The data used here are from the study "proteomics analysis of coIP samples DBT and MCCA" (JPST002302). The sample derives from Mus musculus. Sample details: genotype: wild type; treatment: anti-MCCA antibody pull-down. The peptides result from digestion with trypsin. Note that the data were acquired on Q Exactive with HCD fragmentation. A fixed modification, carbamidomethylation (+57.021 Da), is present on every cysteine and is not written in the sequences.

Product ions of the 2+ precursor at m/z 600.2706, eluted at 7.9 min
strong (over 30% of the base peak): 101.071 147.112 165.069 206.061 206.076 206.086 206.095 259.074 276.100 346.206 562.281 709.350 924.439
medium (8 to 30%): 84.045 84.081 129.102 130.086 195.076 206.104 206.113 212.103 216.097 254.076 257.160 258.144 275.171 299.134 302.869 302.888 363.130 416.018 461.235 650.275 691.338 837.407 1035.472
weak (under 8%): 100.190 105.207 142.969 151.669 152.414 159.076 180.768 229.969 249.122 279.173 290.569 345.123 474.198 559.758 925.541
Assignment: M[Oxidation]QSQFTDAQK 99%
Molecular formula: C49H78N14O19S | Precursor mass error: -1.8 ppm | Matched intensity: 52% | Cleavages seen: 8 of 9 | From protein: Desmoplakin (Dsp, E9Q557) | Position in protein: 620-629 | Order not shown by the fragments: M1-Q2
Interpreted peaks:
924.439 → y8
709.350 → y6
276.100 → b2
346.206 → y3
101.071 → immonium Q
259.074 → b2-17
147.112 → y1
562.281 → y5
258.144 → y2-17
129.102 → y1-18
84.045 → immonium Q-17
461.235 → y4
84.081 → immonium K-17
130.086 → y1-17
1035.472 → y9-17
212.103 → b2-64
837.407 → y7
257.160 → y2-18
363.130 → b3
275.171 → y2
691.338 → y6-18
299.134 → b3-64
345.123 → b3-18